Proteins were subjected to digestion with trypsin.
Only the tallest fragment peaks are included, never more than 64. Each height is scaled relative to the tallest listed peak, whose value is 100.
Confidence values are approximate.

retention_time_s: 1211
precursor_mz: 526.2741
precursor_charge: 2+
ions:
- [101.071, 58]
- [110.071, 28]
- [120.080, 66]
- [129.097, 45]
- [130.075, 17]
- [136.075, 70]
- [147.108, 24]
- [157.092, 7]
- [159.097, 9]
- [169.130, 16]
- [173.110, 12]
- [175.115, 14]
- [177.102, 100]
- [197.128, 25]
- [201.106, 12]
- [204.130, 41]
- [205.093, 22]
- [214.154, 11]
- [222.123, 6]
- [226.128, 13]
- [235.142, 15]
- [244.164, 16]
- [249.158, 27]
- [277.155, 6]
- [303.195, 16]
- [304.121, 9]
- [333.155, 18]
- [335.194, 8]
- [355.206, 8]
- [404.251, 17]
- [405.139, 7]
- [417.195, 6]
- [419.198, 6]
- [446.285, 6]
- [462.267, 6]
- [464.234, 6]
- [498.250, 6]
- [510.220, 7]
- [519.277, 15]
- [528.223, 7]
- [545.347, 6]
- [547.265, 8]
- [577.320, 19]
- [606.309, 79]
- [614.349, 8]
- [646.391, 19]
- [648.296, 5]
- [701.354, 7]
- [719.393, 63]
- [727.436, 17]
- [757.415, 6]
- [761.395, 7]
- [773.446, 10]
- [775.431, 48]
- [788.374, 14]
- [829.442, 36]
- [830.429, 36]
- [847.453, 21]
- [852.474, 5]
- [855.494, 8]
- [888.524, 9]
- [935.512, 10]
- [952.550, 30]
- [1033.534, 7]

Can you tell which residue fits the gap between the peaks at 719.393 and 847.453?
That is a gap of 128.060, so it matches glutamine (Q) (residue mass 128.059).

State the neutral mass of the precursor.
1050.534 Da, obtained as 2 × (m/z − 1.00728).

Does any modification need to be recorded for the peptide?
No, none.

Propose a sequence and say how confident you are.
1. GFQISDTVGK: high

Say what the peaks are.
a2: 177.102
y6: 606.309
imm F: 120.080
y7: 719.393
imm Q: 101.071
y8-H2O: 829.442
y8-NH3: 830.429
y8: 847.453
b3: 333.155
y4: 404.251
y5: 519.277
internal ISDT: 417.195
b6: 648.296
Looks chimeric with: YVFHTASPVLETSK (3+), giving y3 335.194, y4 464.234, b4 547.265, y5 577.320